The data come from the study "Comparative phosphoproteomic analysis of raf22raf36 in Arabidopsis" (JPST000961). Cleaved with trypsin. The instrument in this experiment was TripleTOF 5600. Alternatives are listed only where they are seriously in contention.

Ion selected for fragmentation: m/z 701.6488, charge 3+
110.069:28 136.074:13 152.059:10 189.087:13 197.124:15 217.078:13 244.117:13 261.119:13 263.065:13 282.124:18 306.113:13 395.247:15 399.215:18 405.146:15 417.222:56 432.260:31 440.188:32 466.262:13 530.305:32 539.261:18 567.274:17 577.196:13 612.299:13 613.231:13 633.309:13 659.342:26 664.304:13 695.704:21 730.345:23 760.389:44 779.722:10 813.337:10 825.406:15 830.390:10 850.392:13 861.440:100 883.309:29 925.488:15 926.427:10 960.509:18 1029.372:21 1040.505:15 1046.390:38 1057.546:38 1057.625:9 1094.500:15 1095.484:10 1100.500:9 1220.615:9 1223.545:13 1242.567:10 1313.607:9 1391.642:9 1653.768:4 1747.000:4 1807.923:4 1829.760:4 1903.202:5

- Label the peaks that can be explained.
  417.222 y3 +QNR, 530.305 y4 +L, 659.342 y5 +E, 760.389 y6 +T, 861.440 y7 +T, 960.509 y8 +V, 1057.546 y9 +P, 1220.615 y10 +Y, 883.309 b7, 1046.390 b8 +Y, 136.074 imm(Y)

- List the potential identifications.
  #1 NYVDM[+15.9949]DEYPVTTELQNR	almost certain, 99%

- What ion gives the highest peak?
  You are looking at y7 at m/z 861.440, which corresponds to the last 7 residues (TTELQNR), charge 1+.

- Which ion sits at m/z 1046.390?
  For m/z 1046.390, the assignment is b8: the first 8 residues (NYVDMDEY), charge 1+.